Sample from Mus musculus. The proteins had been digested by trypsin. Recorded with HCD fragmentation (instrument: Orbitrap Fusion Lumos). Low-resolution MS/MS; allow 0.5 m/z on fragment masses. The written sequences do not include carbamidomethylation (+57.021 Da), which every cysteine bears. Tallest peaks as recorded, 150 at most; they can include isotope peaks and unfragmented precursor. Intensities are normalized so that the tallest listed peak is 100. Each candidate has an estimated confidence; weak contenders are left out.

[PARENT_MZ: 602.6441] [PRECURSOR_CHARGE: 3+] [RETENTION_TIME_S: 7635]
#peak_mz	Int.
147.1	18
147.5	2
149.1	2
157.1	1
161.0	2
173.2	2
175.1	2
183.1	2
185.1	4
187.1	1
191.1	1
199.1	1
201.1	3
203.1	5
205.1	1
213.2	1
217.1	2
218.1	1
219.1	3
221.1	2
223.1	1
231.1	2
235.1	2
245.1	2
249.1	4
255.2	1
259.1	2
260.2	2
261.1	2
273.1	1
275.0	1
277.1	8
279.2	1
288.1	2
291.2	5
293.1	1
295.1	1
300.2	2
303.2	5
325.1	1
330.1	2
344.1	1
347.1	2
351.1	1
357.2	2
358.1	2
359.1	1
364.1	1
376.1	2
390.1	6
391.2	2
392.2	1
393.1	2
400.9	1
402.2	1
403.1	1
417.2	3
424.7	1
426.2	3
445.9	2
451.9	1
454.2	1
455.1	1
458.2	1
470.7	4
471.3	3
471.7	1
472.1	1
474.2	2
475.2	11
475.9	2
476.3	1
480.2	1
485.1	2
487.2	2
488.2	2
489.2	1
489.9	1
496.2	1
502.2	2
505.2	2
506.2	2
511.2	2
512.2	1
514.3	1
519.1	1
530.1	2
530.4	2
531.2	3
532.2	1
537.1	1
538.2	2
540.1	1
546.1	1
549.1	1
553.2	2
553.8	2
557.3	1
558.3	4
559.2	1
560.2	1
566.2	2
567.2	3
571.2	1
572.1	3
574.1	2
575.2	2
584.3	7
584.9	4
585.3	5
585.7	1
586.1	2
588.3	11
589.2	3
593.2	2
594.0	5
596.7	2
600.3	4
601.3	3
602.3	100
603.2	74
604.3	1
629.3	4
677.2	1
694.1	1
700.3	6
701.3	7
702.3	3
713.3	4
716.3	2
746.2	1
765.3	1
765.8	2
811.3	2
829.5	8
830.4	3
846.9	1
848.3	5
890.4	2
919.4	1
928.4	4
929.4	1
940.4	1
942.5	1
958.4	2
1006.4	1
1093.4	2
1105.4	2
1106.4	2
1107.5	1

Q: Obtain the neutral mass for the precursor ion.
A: 1804.910 Da, found by subtracting 1.00728 from the m/z and multiplying the difference by 3.

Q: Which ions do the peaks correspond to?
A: 175.1 (y1 +R) | 303.2 (y2 +Q) | 475.2 (y4 +GD) | 588.3 (y5 +I) | 701.3 (y6 +L) | 919.4 (y8 +AM(ox)) | 1006.4 (y9 +S) | 277.1 (b2 +M(ox)E) | 390.1 (b3 +L) | 487.2 (b4 +P) | 600.3 (b5 +I) | 713.3 (b6 +I) | 958.4 (b9 +SSA) | 1105.4 (b10 +M(ox)) | 553.2 (b10 2+) | 157.1 (y1-H2O) | 458.2 (y4-NH3) | 249.1 (a2) | 391.2 (b3 13C) | 589.2 (y5 13C) | 702.3 (y6 13C) | 1106.4 (b10 13C)

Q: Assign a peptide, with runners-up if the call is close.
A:
1) M(ox)ELPIISSAM(ox)LIGDQR | confident, 99%

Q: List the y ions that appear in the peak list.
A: y1, y2, y4, y5, y6, y8 and y9.

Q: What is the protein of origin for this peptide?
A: Long-chain-fatty-acid--CoA ligase ACSBG1 (Acsbg1, Q99PU5), residues 586 to 601.

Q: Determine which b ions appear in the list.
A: b2, b3, b4, b5, b6, b9 and b10.

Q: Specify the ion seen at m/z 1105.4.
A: For m/z 1105.4, the assignment is b10: the first 10 residues (MELPIISSAM), charge 1+.